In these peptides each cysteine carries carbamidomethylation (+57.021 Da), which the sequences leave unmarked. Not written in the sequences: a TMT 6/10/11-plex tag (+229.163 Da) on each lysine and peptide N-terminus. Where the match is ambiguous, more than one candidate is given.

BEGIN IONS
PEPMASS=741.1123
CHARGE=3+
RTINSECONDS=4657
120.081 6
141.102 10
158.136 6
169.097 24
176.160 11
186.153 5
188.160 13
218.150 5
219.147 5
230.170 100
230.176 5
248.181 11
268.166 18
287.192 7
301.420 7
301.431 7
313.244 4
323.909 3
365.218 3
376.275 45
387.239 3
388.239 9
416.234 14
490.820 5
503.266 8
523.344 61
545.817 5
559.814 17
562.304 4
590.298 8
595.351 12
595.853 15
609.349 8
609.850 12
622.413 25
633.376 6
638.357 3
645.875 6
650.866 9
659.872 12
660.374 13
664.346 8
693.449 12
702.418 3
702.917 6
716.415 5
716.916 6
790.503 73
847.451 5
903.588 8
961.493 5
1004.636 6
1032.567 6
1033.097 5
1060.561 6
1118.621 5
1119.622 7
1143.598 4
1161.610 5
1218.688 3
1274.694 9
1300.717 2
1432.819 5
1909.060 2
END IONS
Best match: GESSGKNVTLPAVFK 99%
Modifications: only the fixed ones
Elemental formula: C92[13C]12H172N21[15N]3O28
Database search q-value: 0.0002
Neutral mass: 2220.315 Da
Peak assignments:
376.28 → y1
523.34 → y2
622.41 → y3
693.45 → y4
790.50 → y5
903.59 → y6
1004.64 → y7
287.19 → b1
416.23 → b2
503.27 → b3
590.30 → b4
1118.62 → b7
559.81 → b7++
609.35 → b8++
659.87 → b9++
716.42 → b10++
387.24 → y5-NH3++
1300.72 → b9-H2O
650.87 → b9-H2O++
388.24 → a2
562.30 → a4
141.10 → internal-PA-CO
169.10 → internal-PA
268.17 → internal-PAV
120.08 → immonium F
230.17 → whole tag
609.85 → b8++ isotope
660.37 → b9++ isotope
716.92 → b10++ isotope

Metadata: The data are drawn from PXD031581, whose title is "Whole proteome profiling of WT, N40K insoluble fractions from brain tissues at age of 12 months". Organism(s): Mus musculus. Conditions of this sample: run type: fraction series; material: hippocampus; time: 12 months of age; extract: RIPA-insoluble fraction (8 M urea, 2% SDS); tmt mix: wild type and N40K transgenic; fraction: 25. The peptides come from proteins digested with trypsin. Setup: Q Exactive HF, HCD.